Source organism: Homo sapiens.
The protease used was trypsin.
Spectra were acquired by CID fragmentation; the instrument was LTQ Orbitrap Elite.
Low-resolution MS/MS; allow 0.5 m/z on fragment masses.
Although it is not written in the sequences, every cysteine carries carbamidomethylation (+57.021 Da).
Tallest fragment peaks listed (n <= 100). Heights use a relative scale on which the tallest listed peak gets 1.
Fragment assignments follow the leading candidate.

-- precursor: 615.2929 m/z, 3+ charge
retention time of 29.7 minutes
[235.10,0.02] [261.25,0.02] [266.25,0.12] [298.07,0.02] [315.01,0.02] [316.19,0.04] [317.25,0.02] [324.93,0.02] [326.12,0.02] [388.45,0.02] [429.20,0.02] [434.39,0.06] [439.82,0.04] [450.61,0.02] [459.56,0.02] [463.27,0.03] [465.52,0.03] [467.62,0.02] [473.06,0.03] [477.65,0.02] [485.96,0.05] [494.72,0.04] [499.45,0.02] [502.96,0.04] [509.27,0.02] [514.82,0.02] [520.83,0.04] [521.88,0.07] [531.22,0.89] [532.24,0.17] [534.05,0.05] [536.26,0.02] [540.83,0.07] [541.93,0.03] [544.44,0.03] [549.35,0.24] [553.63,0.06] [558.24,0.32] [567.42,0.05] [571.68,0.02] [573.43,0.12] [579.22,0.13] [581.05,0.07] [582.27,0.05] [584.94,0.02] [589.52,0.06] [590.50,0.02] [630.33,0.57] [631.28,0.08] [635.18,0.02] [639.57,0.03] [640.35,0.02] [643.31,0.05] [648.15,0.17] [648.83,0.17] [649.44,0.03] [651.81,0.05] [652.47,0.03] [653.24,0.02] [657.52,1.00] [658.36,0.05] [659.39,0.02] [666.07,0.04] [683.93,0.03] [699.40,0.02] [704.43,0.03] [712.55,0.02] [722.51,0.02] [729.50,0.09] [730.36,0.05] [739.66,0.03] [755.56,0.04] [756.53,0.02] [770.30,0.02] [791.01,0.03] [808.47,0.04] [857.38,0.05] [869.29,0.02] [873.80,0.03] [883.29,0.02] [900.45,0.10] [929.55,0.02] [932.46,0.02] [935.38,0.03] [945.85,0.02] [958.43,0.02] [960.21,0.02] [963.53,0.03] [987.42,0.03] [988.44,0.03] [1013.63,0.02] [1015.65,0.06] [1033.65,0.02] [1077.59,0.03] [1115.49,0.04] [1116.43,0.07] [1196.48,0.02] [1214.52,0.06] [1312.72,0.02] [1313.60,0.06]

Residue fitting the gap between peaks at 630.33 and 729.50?
The difference is 99.17, which corresponds to valine (V), residue mass 99.07.

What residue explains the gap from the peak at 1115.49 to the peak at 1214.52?
A difference of 99.03 is observed; it matches valine (V), residue mass 99.07.

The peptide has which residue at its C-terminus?
Arginine, i.e. R.

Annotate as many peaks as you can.
531.22 -> y4 | 266.25 -> y4^2 | 630.33 -> y5 +V | 729.50 -> y6 +V | 857.38 -> y7 +Q | 235.10 -> b2 +HP | 900.45 -> b8 | 987.42 -> b9 +S | 1115.49 -> b10 +Q | 558.24 -> b10^2 | 1214.52 -> b11 +V | 1313.60 -> b12 +V | 657.52 -> b12^2 | 549.35 -> b10-H2O^2 | 1196.48 -> b11-H2O | 648.15 -> b12-H2O^2 | 532.24 -> y4 iso1 | 631.28 -> y5 iso1

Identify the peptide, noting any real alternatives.
HPYTGPSCSQVVPVCR (99%)